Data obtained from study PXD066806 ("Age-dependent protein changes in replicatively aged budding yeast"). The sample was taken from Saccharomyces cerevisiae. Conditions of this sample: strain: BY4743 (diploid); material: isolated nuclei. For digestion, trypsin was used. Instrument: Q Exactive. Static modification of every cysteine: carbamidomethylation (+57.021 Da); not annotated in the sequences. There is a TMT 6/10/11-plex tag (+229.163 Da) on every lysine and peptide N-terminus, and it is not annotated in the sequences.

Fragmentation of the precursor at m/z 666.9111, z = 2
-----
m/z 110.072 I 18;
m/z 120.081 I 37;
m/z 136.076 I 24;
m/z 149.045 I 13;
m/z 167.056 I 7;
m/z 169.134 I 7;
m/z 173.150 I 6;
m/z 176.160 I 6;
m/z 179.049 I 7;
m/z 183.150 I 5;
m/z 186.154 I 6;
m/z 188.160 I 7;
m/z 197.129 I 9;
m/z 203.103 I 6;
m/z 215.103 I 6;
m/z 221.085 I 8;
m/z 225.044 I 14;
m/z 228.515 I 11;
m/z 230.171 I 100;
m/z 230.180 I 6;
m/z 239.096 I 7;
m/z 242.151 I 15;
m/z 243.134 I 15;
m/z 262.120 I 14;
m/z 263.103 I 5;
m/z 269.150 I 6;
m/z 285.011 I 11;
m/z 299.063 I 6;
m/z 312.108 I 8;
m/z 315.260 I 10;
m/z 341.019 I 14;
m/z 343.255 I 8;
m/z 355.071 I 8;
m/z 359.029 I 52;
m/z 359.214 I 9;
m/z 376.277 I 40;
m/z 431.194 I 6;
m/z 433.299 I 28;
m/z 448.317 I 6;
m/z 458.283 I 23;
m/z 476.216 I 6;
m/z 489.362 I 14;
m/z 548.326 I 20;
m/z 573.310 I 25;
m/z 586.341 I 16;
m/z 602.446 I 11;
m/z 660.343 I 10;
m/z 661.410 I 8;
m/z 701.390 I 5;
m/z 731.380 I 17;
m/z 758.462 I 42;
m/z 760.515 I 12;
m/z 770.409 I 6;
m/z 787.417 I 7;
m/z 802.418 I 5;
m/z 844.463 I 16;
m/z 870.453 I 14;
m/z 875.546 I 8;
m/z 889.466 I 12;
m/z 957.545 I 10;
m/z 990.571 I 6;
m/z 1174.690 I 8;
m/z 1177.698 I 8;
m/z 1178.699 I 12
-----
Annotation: y1 (376.277); y2 (489.362); y3 (602.446); y5 (760.515); y6 (875.546); y7 (990.571); b1 (343.255); b2 (458.283); b3 (573.310); b4 (660.343); b5 (731.380); b6 (844.463); b7 (957.545); a1 (315.260); cleaved tag (230.171)
Best match: IDDSALLK
Assignment confidence: near certain
Modified residues: only the fixed ones | Mass error: +0.8 ppm | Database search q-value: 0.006 | Taxon: Saccharomyces cerevisiae | Order not shown by the fragments: none